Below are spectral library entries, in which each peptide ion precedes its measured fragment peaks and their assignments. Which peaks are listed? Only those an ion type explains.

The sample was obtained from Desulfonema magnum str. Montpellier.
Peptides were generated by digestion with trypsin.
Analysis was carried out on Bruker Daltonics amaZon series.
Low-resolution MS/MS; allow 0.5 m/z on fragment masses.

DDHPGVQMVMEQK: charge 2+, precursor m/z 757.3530
- 258.01=2 (y2-NH3)
- 275.08=5 (y2)
- 350.11=14 (b3-H2O)
- 368.07=17 (b3)
- 386.11=5 (y3-H2O)
- 404.21=4 (y3)
- 504.21=2 (b5-H2O)
- 535.24=9 (y4)
- 573.69=15 (y10 2+)
- 620.20=2 (b11 2+)
- 621.18=13 (b6)
- 633.11=36 (y11-H2O 2+)
- 675.21=9 (b12-H2O 2+)
- 690.81=3 (y12-H2O 2+)
- 732.21=2 (b7-NH3)
- 748.35=34 (precursor-H2O 2+)
- 893.55=10 (y7)
- 979.49=5 (b9)
- 992.27=4 (y8)
- 1049.57=5 (y9)
- 1110.60=3 (b10)
- 1146.66=38 (y10)
- 1239.65=25 (b11)
- 1283.53=73 (y11)
- 1398.58=100 (y12)
Match confidence: 99%

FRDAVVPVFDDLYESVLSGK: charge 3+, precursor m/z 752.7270
- 204.21=17 (y2)
- 291.00=37 (y3)
- 503.35=18 (y5)
- 687.78=100 (b12 2+)
- 719.61=72 (y7)
- 746.70=91 (precursor-H2O 3+)
- 769.54=40 (b13 2+)
- 784.68=53 (y14 2+)
- 834.73=76 (y15 2+)
- 882.72=22 (y8)
- 926.84=81 (b16 2+)
- 983.58=88 (b17 2+)
- 995.61=30 (y9)
- 1027.44=82 (b18 2+)
Match confidence: 99%